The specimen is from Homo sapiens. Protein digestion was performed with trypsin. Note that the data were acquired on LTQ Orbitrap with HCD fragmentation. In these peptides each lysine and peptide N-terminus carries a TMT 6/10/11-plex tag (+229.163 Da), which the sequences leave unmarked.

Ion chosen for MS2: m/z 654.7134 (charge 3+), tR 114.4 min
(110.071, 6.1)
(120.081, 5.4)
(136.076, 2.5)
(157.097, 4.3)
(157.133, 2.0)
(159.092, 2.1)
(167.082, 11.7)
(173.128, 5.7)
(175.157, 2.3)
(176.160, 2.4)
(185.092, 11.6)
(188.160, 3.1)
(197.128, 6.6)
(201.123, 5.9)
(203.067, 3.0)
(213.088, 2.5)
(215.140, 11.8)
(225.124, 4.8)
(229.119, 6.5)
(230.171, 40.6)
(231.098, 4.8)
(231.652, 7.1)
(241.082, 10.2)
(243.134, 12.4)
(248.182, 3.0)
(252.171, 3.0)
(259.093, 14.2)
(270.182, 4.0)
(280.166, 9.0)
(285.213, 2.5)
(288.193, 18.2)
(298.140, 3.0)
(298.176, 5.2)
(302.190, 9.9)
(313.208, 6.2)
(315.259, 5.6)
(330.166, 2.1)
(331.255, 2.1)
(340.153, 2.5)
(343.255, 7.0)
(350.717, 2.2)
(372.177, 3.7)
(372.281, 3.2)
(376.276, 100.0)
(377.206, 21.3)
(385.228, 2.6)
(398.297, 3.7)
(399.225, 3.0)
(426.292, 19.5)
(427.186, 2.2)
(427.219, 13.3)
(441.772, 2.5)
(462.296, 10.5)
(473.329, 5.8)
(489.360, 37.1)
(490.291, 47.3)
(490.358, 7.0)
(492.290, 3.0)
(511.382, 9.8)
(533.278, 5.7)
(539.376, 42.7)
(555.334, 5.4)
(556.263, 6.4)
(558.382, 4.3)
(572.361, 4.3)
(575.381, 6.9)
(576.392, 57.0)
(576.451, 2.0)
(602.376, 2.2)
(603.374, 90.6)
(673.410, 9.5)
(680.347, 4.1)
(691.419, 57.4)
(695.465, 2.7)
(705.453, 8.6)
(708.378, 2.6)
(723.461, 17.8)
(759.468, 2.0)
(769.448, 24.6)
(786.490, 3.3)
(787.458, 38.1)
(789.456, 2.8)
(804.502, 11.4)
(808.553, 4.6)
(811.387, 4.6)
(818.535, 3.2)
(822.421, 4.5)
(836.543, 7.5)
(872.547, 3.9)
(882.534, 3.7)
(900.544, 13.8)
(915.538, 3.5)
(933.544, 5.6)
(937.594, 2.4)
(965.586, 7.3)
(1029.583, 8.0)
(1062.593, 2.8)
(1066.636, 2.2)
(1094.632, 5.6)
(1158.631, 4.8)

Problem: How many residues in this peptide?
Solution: 13 amino acid residues.

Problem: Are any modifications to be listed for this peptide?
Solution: Yes, this peptide has oxidation on M1.

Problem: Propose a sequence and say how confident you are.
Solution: M(ox)IIPSLEELDSLK
ID confidence: 99%
Runners-up: none close

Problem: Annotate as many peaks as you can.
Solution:
157.097 PS-CO internal
167.082 PS-H2O internal
173.128 SL-CO internal
185.092 PS internal
201.123 SL internal
203.067 DS internal
215.140 LE-CO internal
225.124 LE-H2O internal
229.119 LD internal
230.171 intact tag
231.098 EE-CO internal
241.082 EE-H2O internal
243.134 LE internal
259.093 EE internal
280.166 IPS-H2O internal
298.176 IPS internal
330.166 SLE internal
372.177 LEE internal
376.276 y1
377.206 b1
426.292 b2-CH4SO
427.219 PSLE internal
462.296 a2
489.360 y2
490.291 b2
539.376 b3-CH4SO
556.263 PSLEE internal
558.382 y3-H2O
575.381 a3
576.392 y3
603.374 b3
673.410 y4-H2O
691.419 y4
723.461 b5-CH4SO
759.468 a5
769.448 b5-H2O
786.490 y5-H2O
787.458 b5
804.502 y5
836.543 b6-CH4SO
872.547 a6
882.534 b6-H2O
900.544 b6
915.538 y6-H2O
933.544 y6
965.586 b7-CH4SO
1029.583 b7
1062.593 y7
1094.632 b8-CH4SO
1158.631 b8